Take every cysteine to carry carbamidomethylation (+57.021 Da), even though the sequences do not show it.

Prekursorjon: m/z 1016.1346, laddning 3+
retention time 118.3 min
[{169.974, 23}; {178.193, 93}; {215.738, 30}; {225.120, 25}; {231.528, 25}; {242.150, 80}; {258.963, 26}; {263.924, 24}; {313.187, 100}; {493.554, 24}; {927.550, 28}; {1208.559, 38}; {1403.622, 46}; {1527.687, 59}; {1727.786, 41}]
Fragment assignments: 225.12: b2-NH3+ | 242.15: b2+ | 313.19: b3+ | 1208.56: y10+ | 1527.69: y13+ | 1727.79: y15+
Proposed peptide: IQAIDATDSCIMSIGFDHMEGLEHVEK
P(correct): 0.60
Runners-up: something else [0.40]

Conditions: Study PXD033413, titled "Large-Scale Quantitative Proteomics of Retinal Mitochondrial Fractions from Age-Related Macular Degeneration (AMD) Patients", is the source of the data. Source species: Homo sapiens. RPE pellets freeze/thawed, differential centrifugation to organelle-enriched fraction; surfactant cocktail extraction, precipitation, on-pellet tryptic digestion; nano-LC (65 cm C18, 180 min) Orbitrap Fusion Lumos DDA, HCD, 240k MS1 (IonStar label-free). Sample conditions: material: retinal pigment epithelium, organelle-enriched fraction; clinical group: early AMD (Minnesota Grading System stage 2). The proteins had been digested by trypsin. The instrument in this experiment was Orbitrap Fusion Lumos.